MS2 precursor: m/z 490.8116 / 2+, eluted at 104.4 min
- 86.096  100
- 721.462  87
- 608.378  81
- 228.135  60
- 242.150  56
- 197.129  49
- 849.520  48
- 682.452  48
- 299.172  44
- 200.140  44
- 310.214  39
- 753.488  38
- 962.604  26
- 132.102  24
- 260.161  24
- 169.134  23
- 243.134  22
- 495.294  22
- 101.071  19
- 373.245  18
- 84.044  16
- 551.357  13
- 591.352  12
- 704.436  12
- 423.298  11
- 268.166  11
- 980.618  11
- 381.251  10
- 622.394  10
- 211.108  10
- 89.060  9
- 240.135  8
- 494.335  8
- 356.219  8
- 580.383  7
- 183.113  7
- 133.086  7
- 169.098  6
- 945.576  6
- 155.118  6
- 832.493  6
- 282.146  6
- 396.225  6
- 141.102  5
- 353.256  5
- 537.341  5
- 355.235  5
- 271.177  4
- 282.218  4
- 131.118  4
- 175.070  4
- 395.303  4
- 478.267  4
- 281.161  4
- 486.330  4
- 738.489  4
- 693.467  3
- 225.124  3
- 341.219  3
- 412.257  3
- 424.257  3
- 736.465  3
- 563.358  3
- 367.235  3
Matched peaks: imm. Q-NH3 (84.044); imm. L/I (86.096); imm. Q (101.071); y1 (132.102); internal AP-CO (141.102); internal AP (169.098); internal PV-CO (169.134); internal PV (197.129); a2 (200.140); b2-NH3 (211.108); b2 (228.135); y2-H2O (242.150); y2-NH3 (243.134); y2 (260.161); internal APV (268.166); a3 (271.177); b3-H2O (281.161); b3-NH3 (282.146); b3 (299.172); internal PVI (310.214); y3-H2O (355.235); y3-NH3 (356.219); y3 (373.245); internal LAPV (381.251); b4 (396.225); internal PVIL (423.298); b5-NH3 (478.267); y4 (486.330); b5 (495.294); internal PVILQ (551.357); a6 (580.383); b6-NH3 (591.352); b6 (608.378); y6 (682.452); a7 (693.467); b7-NH3 (704.436); b7 (721.462); y7-NH3 (736.465); y7 (753.488); b8-NH3 (832.493); b8 (849.520); precursor (980.618)
Putative IDs:
1. NLAPVILQL - almost certain
PTMs: none; Precursor mass error: +2.1 ppm; Matched intensity: 88%; Protein: Probable ATP-dependent RNA helicase DHX35 (DHX35, Q9H5Z1); Residues the ladder does not order: N1-L2

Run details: The sample comes from Homo sapiens. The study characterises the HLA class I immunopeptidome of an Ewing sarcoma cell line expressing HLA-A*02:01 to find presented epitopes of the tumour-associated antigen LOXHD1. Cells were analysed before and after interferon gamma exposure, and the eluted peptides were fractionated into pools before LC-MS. Conditions of this sample: run type: fraction series; strain: SK-N-MC expressing HLA-A*02:01; material: cells; health: Ewing sarcoma; treatment: untreated; extract: HLA class I peptides (bb7.2 immunoprecipitation); fraction: 7. The peptides under study were measured in the absence of a protease digestion step. For these measurements the instrument was Orbitrap Fusion.